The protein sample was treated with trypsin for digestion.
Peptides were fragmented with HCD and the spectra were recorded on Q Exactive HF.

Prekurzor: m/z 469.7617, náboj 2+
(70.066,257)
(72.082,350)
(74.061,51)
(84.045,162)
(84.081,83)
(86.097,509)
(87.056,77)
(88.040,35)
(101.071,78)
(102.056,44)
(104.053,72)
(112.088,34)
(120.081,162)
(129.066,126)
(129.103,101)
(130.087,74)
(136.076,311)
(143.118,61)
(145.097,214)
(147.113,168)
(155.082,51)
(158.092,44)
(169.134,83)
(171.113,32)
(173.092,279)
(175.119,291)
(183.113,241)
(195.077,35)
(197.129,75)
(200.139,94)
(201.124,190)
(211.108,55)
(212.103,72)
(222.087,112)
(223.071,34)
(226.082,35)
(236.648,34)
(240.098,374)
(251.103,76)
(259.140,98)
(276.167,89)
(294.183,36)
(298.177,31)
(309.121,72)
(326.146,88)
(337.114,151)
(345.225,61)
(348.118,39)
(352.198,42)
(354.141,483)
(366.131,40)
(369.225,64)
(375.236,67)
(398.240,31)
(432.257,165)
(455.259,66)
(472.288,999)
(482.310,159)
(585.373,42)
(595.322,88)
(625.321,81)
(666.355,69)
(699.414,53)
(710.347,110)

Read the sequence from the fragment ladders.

Since the precursor at m/z 469.7617 has charge 2+, its neutral mass is 937.509 Da.

y series from the C-terminal end, starting value H2O + H+ (19.018):
y1 175.119: +156.101 = R
y2 276.167: +101.048 = T
y3 375.236: +99.069 = V
y4 472.288: +97.052 = P
y5 585.373: +113.085 = L/I
y6 699.414: +114.041 = N
MH+ minus the last y ion: 239.10 = an open gap

Here is the b series, read from the N-terminus and starting from a proton (1.007):
b? 240.098: +239.091 = an open gap
b? 354.141: +114.043 = N

Together the steps give [239.091 Da]NLPVTR, with each open stretch written as its mass. Leu and Ile weigh the same, so both are written L.

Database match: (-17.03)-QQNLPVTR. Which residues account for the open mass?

(-17.03)-QQ weighs 239.091, for the gap of 239.091.
Peptide mass: 937.498 Da (calculated).

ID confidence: secure
Matched peaks:
y4 472.288
imm. L/I 86.097
b3 354.141
b2 240.098
imm. V 72.082
y1 175.119
imm. P 70.066
int. VT-18 183.113
int. VT 201.124
a1 84.045
b3-17 337.114
b2-18 222.087
y2-17 259.140
y2 276.167
a3 326.146
int. PV-28 169.134
imm. Q 101.071
imm. N 87.056
int. PV 197.129
a2 212.103
y3 375.236
y4-17 455.259
y6 699.414
imm. T 74.061
y1-17 158.092
y5 585.373
imm. R-17 112.088
y4^2 236.648
b2-17 223.071
int. PVT 298.177